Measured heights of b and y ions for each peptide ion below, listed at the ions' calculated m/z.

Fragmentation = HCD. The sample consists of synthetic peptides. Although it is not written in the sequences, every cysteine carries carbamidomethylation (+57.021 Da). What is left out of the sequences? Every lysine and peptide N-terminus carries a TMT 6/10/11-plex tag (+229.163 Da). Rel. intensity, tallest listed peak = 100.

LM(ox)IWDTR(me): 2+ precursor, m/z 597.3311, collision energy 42
(189.1346 16) <y1>
(290.1823 100) <y2>
(343.2543 13) <b1>
(405.2092 1) <y3>
(490.2897 4) <b2>
(591.2885 1) <y4>
(603.3737 2) <b3>
(704.3726 2) <y5>
(904.4800 2) <b5>

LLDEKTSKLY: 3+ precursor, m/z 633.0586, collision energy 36
(182.0812 6) <y1>
(343.2543 30) <b1>
(456.3383 17) <b2>
(529.3365 12) <b5²⁺>
(571.3653 85) <b3>
(579.8604 6) <b6²⁺>
(599.3840 23) <y6²⁺>
(623.3764 7) <b7²⁺>
(652.4232 11) <y3>
(663.9053 100) <y7²⁺>
(700.4079 19) <b4>
(721.4188 24) <y8²⁺>
(739.4551 14) <y4>
(777.9608 46) <y9²⁺>
(840.5028 17) <y5>

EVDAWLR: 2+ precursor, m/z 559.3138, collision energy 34
(175.1190 70) <y1>
(288.2030 5) <y2>
(359.2128 17) <b1>
(458.2812 7) <b2>
(474.2823 3) <y3>
(573.3082 100) <b3>
(644.3453 40) <b4>
(660.3464 4) <y5>
(759.4148 9) <y6>
(830.4246 29) <b5>
(943.5087 11) <b6>